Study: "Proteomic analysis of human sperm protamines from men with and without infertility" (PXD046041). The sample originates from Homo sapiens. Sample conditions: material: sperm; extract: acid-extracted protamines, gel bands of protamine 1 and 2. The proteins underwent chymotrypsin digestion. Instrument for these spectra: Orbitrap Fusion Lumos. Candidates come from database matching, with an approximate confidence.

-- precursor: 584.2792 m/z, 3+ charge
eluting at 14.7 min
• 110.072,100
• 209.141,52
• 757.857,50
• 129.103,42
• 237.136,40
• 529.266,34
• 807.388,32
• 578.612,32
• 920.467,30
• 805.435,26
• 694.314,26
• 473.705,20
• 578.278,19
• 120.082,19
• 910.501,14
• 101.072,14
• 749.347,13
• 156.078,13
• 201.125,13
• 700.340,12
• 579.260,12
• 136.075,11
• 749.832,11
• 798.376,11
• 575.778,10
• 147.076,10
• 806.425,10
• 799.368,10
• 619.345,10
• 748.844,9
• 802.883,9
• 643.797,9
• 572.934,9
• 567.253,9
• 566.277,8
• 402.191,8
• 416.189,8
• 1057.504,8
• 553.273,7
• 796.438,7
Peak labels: 147.076 [y1], 619.345 [y5], 805.435 [y6], 920.467 [y7], 1057.504 [y8], 529.266 [y8^2+], 643.797 [y10^2+], 700.340 [y11^2+], 757.857 [y12^2+], 807.388 [y13^2+], 237.136 [b2], 694.314 [b6], 416.189 [b7^2+], 473.705 [b8^2+], 802.883 [b13^2+], 748.844 [y12-H2O^2+], 749.347 [y12-NH3^2+], 798.376 [y13-H2O^2+], 209.141 [a2], 578.278 [precursor-H2O^3+], 578.612 [precursor-NH3^3+], 101.072 [imm. Q], 110.072 [imm. H], 806.425 [y6 iso1]
Candidate: HVDINDHDWTRKSQ (firm)
Modified residues: none | Formula: C74H111N25O25 | Matched intensity: 74% | Backbone bonds with an ion: 9 of 13 | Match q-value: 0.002 | Protein: Semenogelin-2 (SEMG2, Q02383) | Organism: Homo sapiens | Peptide ends: one end was not made by the enzyme